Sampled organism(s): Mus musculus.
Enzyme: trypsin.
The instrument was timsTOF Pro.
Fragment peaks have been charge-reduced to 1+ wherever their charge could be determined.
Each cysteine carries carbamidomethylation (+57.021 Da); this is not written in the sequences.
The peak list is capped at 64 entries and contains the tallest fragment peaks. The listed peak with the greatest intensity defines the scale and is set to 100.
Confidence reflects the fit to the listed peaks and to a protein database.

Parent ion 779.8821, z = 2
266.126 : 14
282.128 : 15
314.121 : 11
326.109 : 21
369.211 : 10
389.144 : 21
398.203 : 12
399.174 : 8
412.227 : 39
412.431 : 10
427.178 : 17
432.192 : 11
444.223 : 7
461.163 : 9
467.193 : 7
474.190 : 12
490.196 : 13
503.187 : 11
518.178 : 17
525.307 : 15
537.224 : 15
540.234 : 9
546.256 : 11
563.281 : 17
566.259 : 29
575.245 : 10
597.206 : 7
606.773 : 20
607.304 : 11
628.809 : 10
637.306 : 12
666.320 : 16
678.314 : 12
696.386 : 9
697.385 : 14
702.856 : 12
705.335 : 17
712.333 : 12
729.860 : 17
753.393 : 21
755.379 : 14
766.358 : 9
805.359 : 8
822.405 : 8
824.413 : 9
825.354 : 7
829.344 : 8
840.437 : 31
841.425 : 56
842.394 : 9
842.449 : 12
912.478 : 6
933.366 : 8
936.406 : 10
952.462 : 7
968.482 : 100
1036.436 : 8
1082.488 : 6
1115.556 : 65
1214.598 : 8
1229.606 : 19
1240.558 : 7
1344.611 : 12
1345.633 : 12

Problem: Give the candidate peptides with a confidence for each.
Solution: TIDNFGASGGNLHQK
Conf.: firm
Also possible: none close

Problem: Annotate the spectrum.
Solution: y3+ 412.23, y4+ 525.31, y6+ 696.39, y7+ 753.39, y8+ 840.44, y10+ 968.48, y11+ 1115.56, y12+ 1229.61, y13+ 1344.61, y8-H2O+ 822.41, b4-NH3+ 427.18

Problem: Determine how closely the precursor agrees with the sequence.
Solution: Calculated m/z: 779.8841; error: -2.5 ppm.

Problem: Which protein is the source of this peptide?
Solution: Superkiller complex protein 3 (Skic3, F8VPK0), residues 335 to 349; number of other genes with the same peptide: 1.

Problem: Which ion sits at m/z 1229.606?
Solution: It is y12+ at m/z 1229.606: the last 12 residues (NFGASGGNLHQK), charge 1+.